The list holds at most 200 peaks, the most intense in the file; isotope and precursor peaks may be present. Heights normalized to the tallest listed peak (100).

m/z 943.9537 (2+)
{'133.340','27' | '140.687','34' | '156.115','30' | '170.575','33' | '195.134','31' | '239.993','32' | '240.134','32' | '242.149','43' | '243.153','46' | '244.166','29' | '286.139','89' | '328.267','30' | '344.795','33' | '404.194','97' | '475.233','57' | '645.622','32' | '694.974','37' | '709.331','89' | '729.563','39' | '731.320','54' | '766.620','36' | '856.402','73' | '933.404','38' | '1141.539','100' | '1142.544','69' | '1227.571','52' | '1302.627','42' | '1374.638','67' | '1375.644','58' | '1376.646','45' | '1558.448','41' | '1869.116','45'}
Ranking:
- GDLQVFEELFSFAC(cam)PK: confident
Modified residues: carbamidomethylation on C14
Precursor error: +0.4 ppm
Share of listed intensity explained: 42%
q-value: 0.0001
Protein: Eukaryotic translation initiation factor 3 subunit L (EIF3L, A0A671XK34)
Residues: 407-422
Organism: Sparus aurata
Precursor neutral mass: 1885.893 Da
Interpreted peaks: 244.166 [y2], 286.139 [b3], 404.194 [y3], 475.233 [y4], 709.331 [y6], 856.402 [y7], 1227.571 [y10], 1374.638 [y11], 1375.644 [y11 M+1], 1376.646 [y11 M+2]

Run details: Taxon: Sparus aurata. The sample: material: liver; trial: net handling; time: 45 days. The protein sample was treated with trypsin for digestion. The mass spectrometer was Q Exactive.